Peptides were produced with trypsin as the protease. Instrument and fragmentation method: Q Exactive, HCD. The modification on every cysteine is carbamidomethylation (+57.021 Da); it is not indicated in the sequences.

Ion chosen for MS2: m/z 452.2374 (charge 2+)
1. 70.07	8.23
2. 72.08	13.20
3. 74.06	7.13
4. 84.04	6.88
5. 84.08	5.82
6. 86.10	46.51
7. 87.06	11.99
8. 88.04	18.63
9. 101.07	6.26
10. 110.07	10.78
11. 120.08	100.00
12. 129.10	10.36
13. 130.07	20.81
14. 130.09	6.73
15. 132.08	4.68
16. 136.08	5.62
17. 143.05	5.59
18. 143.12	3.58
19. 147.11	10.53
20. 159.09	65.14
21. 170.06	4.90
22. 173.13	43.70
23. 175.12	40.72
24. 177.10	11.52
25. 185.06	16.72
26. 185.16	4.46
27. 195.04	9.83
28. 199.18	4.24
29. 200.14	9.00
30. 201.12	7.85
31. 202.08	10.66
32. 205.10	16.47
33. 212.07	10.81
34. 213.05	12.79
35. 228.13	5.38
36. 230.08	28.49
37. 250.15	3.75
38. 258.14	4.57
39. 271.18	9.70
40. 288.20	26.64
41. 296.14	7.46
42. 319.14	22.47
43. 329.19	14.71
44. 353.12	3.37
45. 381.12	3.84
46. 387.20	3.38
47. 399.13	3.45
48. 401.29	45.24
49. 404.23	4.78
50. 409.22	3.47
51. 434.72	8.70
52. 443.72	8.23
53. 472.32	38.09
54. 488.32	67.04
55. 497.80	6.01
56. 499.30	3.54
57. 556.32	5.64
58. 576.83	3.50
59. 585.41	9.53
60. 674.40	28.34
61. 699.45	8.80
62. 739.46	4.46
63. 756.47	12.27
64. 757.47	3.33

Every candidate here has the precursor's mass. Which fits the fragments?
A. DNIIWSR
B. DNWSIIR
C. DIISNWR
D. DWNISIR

The answer is B, DNWSIIR.

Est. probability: 99%
Fragment assignments:
86.10  imm L/I
87.06  imm N
88.04  a1
159.09  imm W
173.13  int SI-CO
175.12  y1
201.12  int SI
202.08  a2
212.07  b2-H2O
213.05  b2-NH3
230.08  b2
271.18  y2-NH3
288.20  y2
329.19  y5-NH3^2
387.20  int WSI
399.13  b3-NH3
401.29  y3
443.72  parent-NH3^2
488.32  y4
674.40  y5